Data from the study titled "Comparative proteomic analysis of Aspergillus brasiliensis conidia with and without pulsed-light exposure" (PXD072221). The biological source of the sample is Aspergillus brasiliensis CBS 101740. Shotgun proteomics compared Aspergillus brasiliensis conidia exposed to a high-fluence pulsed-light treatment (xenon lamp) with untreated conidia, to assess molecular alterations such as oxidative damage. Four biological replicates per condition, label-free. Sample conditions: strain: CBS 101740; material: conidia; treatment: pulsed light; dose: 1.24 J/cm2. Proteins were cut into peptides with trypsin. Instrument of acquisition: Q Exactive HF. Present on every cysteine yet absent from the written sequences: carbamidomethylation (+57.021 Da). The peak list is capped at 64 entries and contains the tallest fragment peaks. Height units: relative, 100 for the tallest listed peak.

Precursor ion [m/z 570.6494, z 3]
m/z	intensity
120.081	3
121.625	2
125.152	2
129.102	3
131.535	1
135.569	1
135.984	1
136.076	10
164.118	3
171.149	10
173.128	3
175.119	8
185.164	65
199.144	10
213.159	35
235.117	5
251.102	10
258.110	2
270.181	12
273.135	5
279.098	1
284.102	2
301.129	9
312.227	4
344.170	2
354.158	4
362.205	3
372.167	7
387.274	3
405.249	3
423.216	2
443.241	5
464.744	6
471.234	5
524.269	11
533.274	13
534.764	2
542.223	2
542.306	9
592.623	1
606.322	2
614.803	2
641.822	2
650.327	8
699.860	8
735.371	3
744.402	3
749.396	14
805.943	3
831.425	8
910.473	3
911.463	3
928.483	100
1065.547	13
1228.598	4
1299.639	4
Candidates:
#1 VIVVAYHPSNNELVR (99%)
PTMs: none; Calculated mass: 1708.9261 Da; Mass error: +0.2 ppm; Explained intensity: 85%; Backbone bonds with an ion: 11 of 14; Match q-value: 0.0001; Protein: 40S ribosomal protein S8 (ASPBRDRAFT_193785, A0A1L9UTP4); Residues: 78-92; Species: Aspergillus brasiliensis; Stretches of unproven order: N10-E12, L13-V14
Fragment assignments: 136.076 (Y immonium) | 171.149 (internal VV-CO) | 175.119 (y1) | 185.164 (a2) | 199.144 (internal VV) | 213.159 (b2) | 235.117 (internal HP) | 270.181 (internal VVA) | 273.135 (internal YH-CO) | 301.129 (internal YH) | 312.227 (b3) | 372.167 (internal AYH) | 387.274 (y3) | 464.744 (y8++) | 471.234 (internal VAYH) | 524.269 (y9-H2O++) | 533.274 (y9++) | 542.223 (internal PSNNE) | 614.803 (y10++) | 641.822 (y11-NH3++) | 650.327 (y11++) | 699.860 (y12++) | 744.402 (y6) | 749.396 (y13++) | 805.943 (y14++) | 831.425 (y7) | 910.473 (y8-H2O) | 911.463 (y8-NH3) | 928.483 (y8) | 1065.547 (y9) | 1228.598 (y10) | 1299.639 (y11)